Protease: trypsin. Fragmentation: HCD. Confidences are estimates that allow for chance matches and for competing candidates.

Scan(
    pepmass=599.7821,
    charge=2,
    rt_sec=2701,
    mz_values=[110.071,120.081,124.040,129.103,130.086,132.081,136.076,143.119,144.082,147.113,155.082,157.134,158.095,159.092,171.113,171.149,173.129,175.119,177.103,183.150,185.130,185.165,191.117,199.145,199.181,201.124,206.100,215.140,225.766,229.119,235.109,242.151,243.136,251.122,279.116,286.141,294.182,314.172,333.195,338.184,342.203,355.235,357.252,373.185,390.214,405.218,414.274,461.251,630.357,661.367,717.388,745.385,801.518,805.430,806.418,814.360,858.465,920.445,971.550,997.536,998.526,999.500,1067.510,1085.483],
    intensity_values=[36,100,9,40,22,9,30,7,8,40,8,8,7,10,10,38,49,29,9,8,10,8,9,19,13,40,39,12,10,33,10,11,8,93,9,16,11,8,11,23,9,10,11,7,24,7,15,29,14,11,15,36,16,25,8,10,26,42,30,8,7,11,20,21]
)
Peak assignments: 147.113: y1 | 294.182: y2 | 814.360: y6 | 1085.483: y9 | 171.113: b2 | 286.141: b3 | 129.103: y1-H2O | 130.086: y1-NH3 | 405.218: y3-H2O | 143.119: a2 | 120.081: imm. F
Match: IGDVDEFEFK (confidence 99%)
Calculated monoisotopic mass: 1197.5554 Da
Backbone bonds with an ion: 6 of 9